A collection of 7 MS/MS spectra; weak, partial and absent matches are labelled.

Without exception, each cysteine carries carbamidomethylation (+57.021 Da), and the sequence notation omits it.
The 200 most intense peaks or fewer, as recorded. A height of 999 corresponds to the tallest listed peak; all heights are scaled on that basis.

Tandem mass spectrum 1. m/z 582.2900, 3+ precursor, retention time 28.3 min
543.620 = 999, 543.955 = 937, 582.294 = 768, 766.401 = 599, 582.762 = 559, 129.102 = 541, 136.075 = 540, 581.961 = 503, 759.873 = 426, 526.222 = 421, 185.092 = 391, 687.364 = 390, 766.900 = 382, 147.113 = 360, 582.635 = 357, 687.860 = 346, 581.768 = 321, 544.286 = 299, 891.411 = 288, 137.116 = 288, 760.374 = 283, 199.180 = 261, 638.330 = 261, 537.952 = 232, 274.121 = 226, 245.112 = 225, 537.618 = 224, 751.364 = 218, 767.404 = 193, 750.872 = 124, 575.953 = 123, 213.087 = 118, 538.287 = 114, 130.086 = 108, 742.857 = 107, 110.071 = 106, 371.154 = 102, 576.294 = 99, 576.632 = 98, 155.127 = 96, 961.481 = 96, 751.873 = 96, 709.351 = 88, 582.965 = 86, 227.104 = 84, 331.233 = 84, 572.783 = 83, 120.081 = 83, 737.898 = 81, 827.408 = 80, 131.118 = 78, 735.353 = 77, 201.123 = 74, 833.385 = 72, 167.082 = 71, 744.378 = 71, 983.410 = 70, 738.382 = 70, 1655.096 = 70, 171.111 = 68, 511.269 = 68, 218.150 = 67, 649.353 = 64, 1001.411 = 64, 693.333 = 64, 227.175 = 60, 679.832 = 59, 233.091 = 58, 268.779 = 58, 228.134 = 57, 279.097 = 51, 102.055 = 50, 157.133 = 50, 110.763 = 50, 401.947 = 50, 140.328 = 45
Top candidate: DPGTVAN(+0.98)KKEEEDLAK 60% or DPGTVANKKEEEDLAK via the M+1 peak 40%
The extra dalton could be deamidation or an isotope peak.
Protein match: Signal transducing adapter molecule 1 (STAM, Q92783)
Fragment annotation for the leading candidate:
ion	m/z
immonium E	102.055
y(1)-18	129.102
y(1)-17	130.086
y(1)	147.113
a(2)	185.092
y(2)-17	201.123
b(2)	213.087
y(2)	218.150
y(3)	331.233
b(4)	371.154
precursor(3+)	582.294
y(11)(2+)	638.330
y(13)(2+)	738.382
y(7)	833.385
y(8)	961.481

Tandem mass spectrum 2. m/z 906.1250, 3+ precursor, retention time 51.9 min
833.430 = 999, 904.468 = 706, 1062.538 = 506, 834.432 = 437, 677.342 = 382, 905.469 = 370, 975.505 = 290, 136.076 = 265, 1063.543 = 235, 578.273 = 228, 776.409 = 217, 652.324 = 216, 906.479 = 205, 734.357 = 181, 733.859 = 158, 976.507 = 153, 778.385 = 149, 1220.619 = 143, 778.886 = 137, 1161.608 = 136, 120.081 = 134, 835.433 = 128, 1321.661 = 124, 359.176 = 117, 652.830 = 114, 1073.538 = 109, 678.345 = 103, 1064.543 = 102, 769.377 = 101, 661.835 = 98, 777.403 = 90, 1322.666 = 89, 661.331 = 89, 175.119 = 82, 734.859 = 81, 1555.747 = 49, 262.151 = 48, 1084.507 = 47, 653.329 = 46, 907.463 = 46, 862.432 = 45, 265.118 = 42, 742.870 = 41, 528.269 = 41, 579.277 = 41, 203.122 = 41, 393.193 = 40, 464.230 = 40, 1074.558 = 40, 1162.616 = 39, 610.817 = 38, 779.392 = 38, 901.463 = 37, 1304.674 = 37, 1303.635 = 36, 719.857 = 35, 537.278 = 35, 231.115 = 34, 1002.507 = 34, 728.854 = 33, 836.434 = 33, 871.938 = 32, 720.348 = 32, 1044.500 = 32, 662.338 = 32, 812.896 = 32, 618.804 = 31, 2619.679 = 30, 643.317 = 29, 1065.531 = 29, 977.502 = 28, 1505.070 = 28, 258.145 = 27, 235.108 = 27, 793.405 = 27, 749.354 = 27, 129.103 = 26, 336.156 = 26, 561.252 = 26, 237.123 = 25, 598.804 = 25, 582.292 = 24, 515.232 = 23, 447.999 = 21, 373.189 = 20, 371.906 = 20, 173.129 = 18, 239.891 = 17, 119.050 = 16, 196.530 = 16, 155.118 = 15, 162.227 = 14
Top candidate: VMQIGSRETAFTYAVSAAGVVNAMSR 99%
Chemical formula: C116H190N34O37S2; Matched intensity: 91%; Protein match: Protein Wnt-5a (WNT5A, P41221)
Fragment annotation:
ion	m/z
immonium F	120.081
immonium Y	136.076
y(1)	175.119
a(2)	203.122
b(2)	231.115
internal YA	235.108
internal TY-28	237.123
internal IGS	258.145
y(2)	262.151
internal TY	265.118
internal TYA	336.156
b(3)	359.176
internal MQI	373.189
y(3)	393.193
y(4)	464.230
b(10)-18(2+)	528.269
b(10)(2+)	537.278
y(5)-17	561.252
y(5)	578.273
y(5) 13C	579.277
b(11)(2+)	610.817
b(12)-18(2+)	652.324
b(12)-18(2+) 13C	652.830
b(12)-18(2+) 13C2	653.329
b(12)(2+)	661.331
b(12)(2+) 13C	661.835
b(12)(2+) 13C2	662.338
y(6)	677.342
y(6) 13C	678.345
b(13)-18(2+)	733.859
b(13)-17(2+)	734.357
b(13)-17(2+) 13C	734.859
b(13)(2+)	742.870
b(14)-18(2+)	769.377
y(7)	776.409
b(14)(2+)	778.385
b(14)(2+) 13C	778.886
b(14)(2+) 13C2	779.392
y(8)	833.430
y(8) 13C	834.432
y(8) 13C2	835.433
y(8) 13C3	836.434
b(16)-18(2+)	862.432
b(8)	901.463
y(9)	904.468
y(9) 13C	905.469
y(9) 13C2	906.479
y(10)	975.505
y(10) 13C	976.507
y(10) 13C2	977.502
b(9)	1002.507
y(11)	1062.538
y(11) 13C	1063.543
y(11) 13C2	1064.543
b(10)	1073.538
y(12)	1161.608
y(12) 13C	1162.616
b(11)	1220.619
b(12)-18	1303.635
b(12)	1321.661
b(12) 13C	1322.666
b(14)	1555.747

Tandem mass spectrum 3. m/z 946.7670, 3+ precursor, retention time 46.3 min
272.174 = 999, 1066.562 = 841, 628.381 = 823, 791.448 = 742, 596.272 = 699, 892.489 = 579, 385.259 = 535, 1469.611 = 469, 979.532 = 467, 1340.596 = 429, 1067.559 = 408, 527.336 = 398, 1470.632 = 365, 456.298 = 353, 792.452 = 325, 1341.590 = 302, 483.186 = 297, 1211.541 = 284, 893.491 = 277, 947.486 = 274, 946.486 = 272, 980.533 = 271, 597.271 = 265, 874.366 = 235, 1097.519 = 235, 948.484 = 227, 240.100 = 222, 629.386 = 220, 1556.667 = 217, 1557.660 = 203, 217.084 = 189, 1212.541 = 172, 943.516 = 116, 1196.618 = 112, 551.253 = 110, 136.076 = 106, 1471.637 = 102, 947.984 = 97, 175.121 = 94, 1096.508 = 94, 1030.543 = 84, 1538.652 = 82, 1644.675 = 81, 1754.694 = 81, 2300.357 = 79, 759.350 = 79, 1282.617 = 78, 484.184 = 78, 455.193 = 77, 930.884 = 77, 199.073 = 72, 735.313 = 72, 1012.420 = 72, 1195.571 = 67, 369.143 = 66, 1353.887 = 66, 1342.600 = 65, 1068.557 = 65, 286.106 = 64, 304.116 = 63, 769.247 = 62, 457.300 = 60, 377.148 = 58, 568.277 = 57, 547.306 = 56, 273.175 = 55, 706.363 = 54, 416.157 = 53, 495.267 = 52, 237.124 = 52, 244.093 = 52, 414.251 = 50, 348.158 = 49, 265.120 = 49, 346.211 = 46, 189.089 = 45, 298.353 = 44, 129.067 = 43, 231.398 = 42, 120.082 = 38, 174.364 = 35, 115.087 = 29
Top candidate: (-17.03)-QQENIYSHLDEESSESSTYTAALPR 99%
Chemical formula: C120H180N32O48; Matched intensity: 77%; Protein match: Interleukin-17 receptor D (IL17RD, Q8NFM7)
Fragment annotation:
ion	m/z
immonium Y	136.076
y(1)	175.121
internal ST	189.089
internal ES-18	199.073
internal ES	217.084
internal TY-28	237.124
b(2)	240.100
internal EN	244.093
internal TY	265.120
y(2)	272.174
y(2) 13C	273.175
internal ESS-18	286.106
internal ESS	304.116
b(3)	369.143
y(3)	385.259
a(4)	455.193
y(4)	456.298
y(4) 13C	457.300
b(4)	483.186
y(5)	527.336
a(5)	568.277
b(5)	596.272
b(5) 13C	597.271
y(6)	628.381
y(6) 13C	629.386
b(12)(2+)	735.313
y(7)	791.448
y(7) 13C	792.452
y(8)	892.489
y(8) 13C	893.491
y(9)	979.532
y(9) 13C	980.533
y(10)	1066.562
y(10) 13C	1067.559
y(10) 13C2	1068.557
b(9)	1096.508
b(10)	1211.541
b(10) 13C	1212.541
y(12)	1282.617
b(11)	1340.596
b(11) 13C	1341.590
b(11) 13C2	1342.600
b(12)	1469.611
b(13)-18	1538.652
b(13)	1556.667
b(13) 13C	1557.660

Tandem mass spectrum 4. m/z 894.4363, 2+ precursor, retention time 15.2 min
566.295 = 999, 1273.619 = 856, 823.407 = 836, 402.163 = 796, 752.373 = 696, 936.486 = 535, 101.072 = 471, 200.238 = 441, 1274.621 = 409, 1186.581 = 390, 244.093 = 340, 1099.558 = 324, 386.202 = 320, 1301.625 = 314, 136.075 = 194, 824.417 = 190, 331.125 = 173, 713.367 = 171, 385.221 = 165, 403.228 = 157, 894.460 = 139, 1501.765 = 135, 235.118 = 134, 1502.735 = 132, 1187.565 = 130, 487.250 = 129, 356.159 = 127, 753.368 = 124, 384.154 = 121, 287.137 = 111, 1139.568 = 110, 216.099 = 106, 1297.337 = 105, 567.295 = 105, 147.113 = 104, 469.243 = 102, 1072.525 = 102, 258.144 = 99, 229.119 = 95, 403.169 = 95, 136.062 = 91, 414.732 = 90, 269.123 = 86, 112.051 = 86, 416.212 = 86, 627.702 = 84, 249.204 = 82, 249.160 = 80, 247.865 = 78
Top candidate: (+42.01)-ASQSVSSYLAWYQQK 99%
Chemical formula: C81H118N20O26; Matched intensity: 59%
Fragment annotation:
ion	m/z
immonium Q	101.072
immonium Y	136.075
y(1)	147.113
internal SQ	216.099
y(2)-17	258.144
y(3)-18	385.221
y(3)-17	386.202
y(3)	403.228
y(4)	566.295
y(4) 13C	567.295
y(5)	752.373
y(6)	823.407
y(6) 13C	824.417
y(7)	936.486
y(8)	1099.558
y(9)	1186.581
y(10)	1273.619
y(10) 13C	1274.621

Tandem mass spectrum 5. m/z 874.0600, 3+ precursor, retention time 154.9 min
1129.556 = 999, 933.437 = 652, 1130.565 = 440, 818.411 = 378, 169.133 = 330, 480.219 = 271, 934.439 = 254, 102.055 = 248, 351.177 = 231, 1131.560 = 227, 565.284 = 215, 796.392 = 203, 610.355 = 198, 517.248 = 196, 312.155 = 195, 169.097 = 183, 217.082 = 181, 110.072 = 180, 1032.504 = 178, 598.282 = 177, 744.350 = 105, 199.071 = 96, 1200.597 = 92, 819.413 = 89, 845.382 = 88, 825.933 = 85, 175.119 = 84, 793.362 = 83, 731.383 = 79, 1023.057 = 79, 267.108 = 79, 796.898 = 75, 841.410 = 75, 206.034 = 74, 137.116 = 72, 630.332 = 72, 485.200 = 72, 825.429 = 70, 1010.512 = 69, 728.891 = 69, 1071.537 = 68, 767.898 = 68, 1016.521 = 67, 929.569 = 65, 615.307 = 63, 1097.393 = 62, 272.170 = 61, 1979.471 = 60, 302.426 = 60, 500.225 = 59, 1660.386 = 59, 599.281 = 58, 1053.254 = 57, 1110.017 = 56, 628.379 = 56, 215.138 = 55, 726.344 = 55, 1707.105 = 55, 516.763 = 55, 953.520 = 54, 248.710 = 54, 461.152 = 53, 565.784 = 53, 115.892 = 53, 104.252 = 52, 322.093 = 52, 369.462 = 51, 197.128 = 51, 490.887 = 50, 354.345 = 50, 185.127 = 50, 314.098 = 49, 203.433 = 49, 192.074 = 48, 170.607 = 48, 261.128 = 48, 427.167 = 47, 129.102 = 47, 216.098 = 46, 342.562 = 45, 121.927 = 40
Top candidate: QSATNLESEEDSEAPVDSTLNNNR 99%
Chemical formula: C103H166N32O48; Matched intensity: 62%; Protein match: Glutamine and serine-rich protein 1 (QSER1, Q2KHR3)
Fragment annotation:
ion	m/z
immonium E	102.055
internal AP	169.097
internal PV-28	169.133
y(1)	175.119
internal PV	197.128
b(2)-17	199.071
internal TL	215.138
b(2)	216.098
internal ES	217.082
internal PVD	312.155
internal SEED	461.152
b(5)-17	485.200
y(4)-17	500.225
y(9)(2+)	516.763
y(4)	517.248
y(10)(2+)	565.284
y(10)(2+) 13C	565.784
b(6)-17	598.282
b(6)-17 13C	599.281
b(6)	615.307
y(5)	630.332
b(7)-18	726.344
y(6)	731.383
b(7)	744.350
y(7)	818.411
y(7) 13C	819.413
y(8)	933.437
y(8) 13C	934.439
y(9)	1032.504
y(10)	1129.556
y(10) 13C	1130.565
y(10) 13C2	1131.560
y(11)	1200.597

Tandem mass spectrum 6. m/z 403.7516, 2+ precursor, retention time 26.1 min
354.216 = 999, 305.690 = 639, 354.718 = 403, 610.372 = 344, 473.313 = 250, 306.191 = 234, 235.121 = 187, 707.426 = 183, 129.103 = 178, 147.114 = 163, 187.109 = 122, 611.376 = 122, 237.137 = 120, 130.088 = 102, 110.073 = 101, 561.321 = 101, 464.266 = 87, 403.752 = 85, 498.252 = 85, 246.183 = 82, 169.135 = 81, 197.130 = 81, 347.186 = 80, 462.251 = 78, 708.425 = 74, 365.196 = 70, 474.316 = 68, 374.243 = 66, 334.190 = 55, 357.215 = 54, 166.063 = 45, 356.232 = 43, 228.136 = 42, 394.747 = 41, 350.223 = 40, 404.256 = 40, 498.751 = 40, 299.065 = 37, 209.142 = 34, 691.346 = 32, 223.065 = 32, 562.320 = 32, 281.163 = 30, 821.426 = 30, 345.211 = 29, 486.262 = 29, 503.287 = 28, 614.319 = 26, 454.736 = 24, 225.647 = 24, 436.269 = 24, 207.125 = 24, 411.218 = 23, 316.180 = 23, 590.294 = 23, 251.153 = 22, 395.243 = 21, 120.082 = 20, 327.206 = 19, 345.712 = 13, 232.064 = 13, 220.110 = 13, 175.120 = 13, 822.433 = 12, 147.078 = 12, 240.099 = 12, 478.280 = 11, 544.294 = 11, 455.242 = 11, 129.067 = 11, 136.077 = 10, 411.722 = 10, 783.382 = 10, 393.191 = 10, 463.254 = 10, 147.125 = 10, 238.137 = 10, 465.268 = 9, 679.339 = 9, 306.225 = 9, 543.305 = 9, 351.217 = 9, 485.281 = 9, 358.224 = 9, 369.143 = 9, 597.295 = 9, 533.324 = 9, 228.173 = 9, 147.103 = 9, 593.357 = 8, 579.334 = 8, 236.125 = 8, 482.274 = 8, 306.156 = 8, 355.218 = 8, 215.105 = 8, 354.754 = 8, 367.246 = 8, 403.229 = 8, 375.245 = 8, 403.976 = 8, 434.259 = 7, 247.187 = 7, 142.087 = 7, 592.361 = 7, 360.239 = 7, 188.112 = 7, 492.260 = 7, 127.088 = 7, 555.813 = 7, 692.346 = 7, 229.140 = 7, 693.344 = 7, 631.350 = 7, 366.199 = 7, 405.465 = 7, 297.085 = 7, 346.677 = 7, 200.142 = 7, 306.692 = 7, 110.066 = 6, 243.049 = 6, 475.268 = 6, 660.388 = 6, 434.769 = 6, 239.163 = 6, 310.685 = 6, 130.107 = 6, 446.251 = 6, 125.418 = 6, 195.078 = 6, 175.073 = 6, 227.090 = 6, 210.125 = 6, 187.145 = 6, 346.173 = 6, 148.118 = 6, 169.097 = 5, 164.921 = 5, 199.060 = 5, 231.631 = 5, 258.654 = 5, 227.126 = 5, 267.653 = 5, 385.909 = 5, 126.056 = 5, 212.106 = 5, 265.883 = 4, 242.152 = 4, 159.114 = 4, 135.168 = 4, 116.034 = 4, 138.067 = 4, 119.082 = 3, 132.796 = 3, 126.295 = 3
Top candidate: VPHVQVK 99%
Chemical formula: C37H63N11O9; Matched intensity: 79%; Protein match: Patatin-like phospholipase domain-containing protein 5 (PNPLA5, Q7Z6Z6)
Fragment annotation:
ion	m/z
immonium H	110.073
y(1)-18	129.103
y(1)-17	130.088
y(1)-18 13C	130.107
y(1)	147.114
y(1) 13C	148.118
a(2)	169.135
b(2)	197.130
internal VQ-28	200.142
internal PH-28	207.125
internal HV-28	209.142
internal VQ	228.136
y(2)-18	228.173
internal VQ 13C	229.140
internal PH	235.121
internal PH 13C	236.125
internal HV	237.137
internal HV 13C	238.137
y(2)	246.183
y(2) 13C	247.187
b(5)(2+)	281.163
y(5)(2+)	305.690
y(5)(2+) 13C	306.191
y(5)(2+) 13C2	306.692
b(3)-18	316.180
internal VQV	327.206
b(3)	334.190
y(6)(2+)	354.216
y(6)(2+) 13C	354.718
y(6)(2+) 13C2	355.218
y(3)-18	356.232
y(3)-17	357.215
internal HVQ	365.196
internal HVQ 13C	366.199
y(3)	374.243
y(3) 13C	375.245
precursor-18(2+)	394.747
precursor(2+)	403.752
precursor(2+) 13C	404.256
internal PHVQ	462.251
internal PHVQ 13C	463.254
internal HVQV	464.266
internal HVQV 13C	465.268
y(4)	473.313
y(4) 13C	474.316
a(5)	533.324
b(5)-18	543.305
b(5)-17	544.294
b(5)	561.321
b(5) 13C	562.320
y(5)	610.372
y(5) 13C	611.376
b(6)	660.388
y(6)	707.426
y(6) 13C	708.425

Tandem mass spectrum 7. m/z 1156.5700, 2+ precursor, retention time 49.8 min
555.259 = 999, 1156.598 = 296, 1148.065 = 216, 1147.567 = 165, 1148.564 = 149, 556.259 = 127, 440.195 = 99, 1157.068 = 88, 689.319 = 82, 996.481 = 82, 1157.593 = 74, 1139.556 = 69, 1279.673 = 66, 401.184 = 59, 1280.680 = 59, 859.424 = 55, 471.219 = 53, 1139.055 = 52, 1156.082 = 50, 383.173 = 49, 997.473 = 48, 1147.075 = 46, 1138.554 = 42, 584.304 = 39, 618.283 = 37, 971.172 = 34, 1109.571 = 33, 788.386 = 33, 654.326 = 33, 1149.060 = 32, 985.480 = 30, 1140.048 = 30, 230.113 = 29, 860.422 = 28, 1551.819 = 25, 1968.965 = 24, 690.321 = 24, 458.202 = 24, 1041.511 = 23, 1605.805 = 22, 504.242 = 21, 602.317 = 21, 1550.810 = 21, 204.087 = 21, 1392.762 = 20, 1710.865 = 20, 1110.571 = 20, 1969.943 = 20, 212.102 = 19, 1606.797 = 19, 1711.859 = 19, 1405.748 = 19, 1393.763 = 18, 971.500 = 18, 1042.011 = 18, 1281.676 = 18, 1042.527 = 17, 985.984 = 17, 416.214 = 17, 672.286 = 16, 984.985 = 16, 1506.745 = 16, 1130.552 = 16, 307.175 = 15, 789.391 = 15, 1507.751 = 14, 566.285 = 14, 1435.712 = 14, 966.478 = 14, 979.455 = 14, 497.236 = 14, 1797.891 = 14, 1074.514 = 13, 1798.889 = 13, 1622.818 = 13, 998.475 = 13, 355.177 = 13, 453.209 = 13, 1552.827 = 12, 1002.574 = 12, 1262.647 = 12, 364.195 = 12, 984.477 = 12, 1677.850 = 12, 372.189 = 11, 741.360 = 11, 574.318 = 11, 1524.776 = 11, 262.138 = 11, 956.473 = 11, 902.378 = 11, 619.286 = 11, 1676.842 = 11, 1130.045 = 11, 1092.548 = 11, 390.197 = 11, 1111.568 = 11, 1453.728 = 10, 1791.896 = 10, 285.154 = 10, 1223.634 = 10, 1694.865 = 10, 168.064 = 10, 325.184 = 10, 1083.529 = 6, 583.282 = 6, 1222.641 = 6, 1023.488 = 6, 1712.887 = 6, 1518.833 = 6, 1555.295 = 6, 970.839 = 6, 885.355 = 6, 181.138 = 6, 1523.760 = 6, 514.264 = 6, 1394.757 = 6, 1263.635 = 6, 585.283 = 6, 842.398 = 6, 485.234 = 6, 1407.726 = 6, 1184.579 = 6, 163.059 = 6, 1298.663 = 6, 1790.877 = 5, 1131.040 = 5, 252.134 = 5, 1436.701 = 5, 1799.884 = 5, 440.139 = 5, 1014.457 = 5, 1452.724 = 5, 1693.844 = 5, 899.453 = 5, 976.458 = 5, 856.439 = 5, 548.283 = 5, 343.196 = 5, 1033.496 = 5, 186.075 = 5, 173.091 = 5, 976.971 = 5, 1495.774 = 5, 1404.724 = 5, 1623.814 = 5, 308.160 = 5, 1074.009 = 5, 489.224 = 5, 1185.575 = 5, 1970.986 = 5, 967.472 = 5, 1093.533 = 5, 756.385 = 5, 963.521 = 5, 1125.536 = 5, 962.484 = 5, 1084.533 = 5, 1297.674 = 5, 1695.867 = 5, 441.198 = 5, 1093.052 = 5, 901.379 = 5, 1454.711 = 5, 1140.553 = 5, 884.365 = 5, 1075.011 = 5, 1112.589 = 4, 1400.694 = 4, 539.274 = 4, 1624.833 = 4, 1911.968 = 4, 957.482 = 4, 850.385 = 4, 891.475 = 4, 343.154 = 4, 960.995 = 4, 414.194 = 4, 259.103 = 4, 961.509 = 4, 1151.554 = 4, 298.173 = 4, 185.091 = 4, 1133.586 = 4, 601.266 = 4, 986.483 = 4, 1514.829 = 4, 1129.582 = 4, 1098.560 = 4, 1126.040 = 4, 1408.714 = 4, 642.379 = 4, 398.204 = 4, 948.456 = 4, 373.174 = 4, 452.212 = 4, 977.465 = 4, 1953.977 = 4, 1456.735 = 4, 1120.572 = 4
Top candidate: QTIGNSCGTIGLIHAVANNQDK via the M+1 peak 80% or Q(+0.98)TIGNSCGTIGLIHAVANNQDK 10%
The extra dalton could be deamidation or an isotope peak.
Protein match: Ubiquitin carboxyl-terminal hydrolase isozyme L1 (UCHL1, P09936)
Fragment annotation for the leading candidate:
ion	m/z
b(2)-18	212.102
b(2)	230.113
internal GNS	259.103
y(2)	262.138
internal IGN	285.154
b(3)-18	325.184
b(3)	343.196
y(3)-18	372.189
y(3)-17	373.174
y(3)	390.197
b(5)-17	497.236
y(4)	504.242
b(5)	514.264
b(6)-18	583.282
y(5)-17	601.266
y(5)	618.283
y(5) 13C	619.286
y(6)-17	672.286
y(6)	689.319
y(6) 13C	690.321
y(7)	788.386
y(7) 13C	789.391
y(8)-17	842.398
y(8)	859.424
y(8) 13C	860.422
y(17)(2+)	899.453
b(9)-18	901.379
b(9)-17	902.378
y(18)(2+)	956.473
y(19)-17(2+)	976.458
y(9)-17	979.455
y(19)(2+)	984.985
y(19)(2+) 13C	985.480
y(19)(2+) 13C2	985.984
y(19)(2+) 13C3	986.483
y(9)	996.481
b(10)-18	1014.457
y(20)(2+)	1041.511
y(20)(2+) 13C	1042.011
b(21)-18(2+)	1074.009
b(21)-17(2+)	1074.514
b(21)-17(2+) 13C	1075.011
y(21)-17(2+)	1083.529
y(10)-17	1092.548
y(10)	1109.571
y(10) 13C	1110.571
y(10) 13C2	1111.568
precursor-18(2+)	1147.075
precursor-17(2+)	1147.567
precursor-17(2+) 13C	1148.065
precursor-17(2+) 13C2	1148.564
precursor-17(2+) 13C3	1149.060
precursor(2+)	1156.082
b(12)-18	1184.579
b(12)-18 13C	1185.575
y(11)	1222.641
y(11) 13C	1223.634
y(12)-17	1262.647
y(12)	1279.673
y(12) 13C	1280.680
y(12) 13C2	1281.676
b(13)-18	1297.674
b(13)-17	1298.663
y(13)	1392.762
y(13) 13C	1393.763
y(13) 13C2	1394.757
b(14)-17	1435.712
b(14)	1452.724
b(14) 13C	1453.728
a(15)	1495.774
b(15)-17	1506.745
b(15)-17 13C	1507.751
b(15)	1523.760
b(15) 13C	1524.776
y(15)	1550.810
y(15) 13C	1551.819
y(15) 13C2	1552.827
b(16)-17	1605.805
b(16)-17 13C	1606.797
b(16)	1622.818
b(16) 13C	1623.814
b(17)-17	1676.842
b(17)-17 13C	1677.850
b(17)	1693.844
y(16)	1710.865
y(16) 13C	1711.859
b(18)-17	1790.877
b(18)-17 13C	1791.896
y(17)	1797.891
y(17) 13C	1798.889
y(17) 13C2	1799.884
y(18)	1911.968
y(19)	1968.965

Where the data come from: The sample analysed here came from Homo sapiens. Proteolysis was carried out with trypsin. Fragment ions were generated by HCD.